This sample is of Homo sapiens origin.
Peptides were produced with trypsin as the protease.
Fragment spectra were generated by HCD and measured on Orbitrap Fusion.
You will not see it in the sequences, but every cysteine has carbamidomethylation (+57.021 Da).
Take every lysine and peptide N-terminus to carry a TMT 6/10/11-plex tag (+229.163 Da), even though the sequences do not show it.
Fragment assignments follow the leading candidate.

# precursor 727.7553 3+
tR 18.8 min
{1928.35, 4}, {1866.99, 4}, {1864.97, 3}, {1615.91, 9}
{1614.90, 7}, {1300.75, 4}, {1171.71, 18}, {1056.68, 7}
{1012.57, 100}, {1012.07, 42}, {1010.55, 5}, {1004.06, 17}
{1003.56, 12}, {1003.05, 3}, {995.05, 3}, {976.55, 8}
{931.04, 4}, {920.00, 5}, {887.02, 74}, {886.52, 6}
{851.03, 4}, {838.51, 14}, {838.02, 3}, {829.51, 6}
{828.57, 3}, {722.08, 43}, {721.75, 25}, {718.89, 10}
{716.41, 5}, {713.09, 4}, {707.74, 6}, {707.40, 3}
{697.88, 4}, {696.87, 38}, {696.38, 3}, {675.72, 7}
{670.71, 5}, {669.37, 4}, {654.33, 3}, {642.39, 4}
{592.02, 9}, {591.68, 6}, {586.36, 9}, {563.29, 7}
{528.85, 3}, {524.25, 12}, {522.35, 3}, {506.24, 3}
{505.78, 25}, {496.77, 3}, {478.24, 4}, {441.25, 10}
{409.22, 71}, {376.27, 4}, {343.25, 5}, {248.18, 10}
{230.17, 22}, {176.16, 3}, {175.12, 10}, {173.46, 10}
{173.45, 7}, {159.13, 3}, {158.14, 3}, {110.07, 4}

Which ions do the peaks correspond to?
  175.12 y1
  409.22 y3
  524.25 y4
  441.25 y5++
  1010.55 y6
  505.78 y6++
  563.29 y7++
  920.00 y11++
  343.25 b1
  828.57 b3
  1056.68 b5
  528.85 b5++
  1171.71 b6
  586.36 b6++
  1300.75 b7
  829.51 b8++
  887.02 b9++
  506.24 y4-H2O
  496.77 y6-H2O++
  721.75 p-H2O+++
  722.08 p-NH3+++
  230.17 tag ion

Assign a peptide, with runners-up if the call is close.
LKQVEDEKN[Deamidated]SFR (confidence 99%)

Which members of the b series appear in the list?
b1, b3, b5, b6, b7, b8 and b9.

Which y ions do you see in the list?
y1, y3, y4, y5, y6, y7 and y11.

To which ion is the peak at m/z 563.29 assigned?
At m/z 563.29 the ion is y7++, which denotes the last 7 residues (DEKNSFR), charge 2+.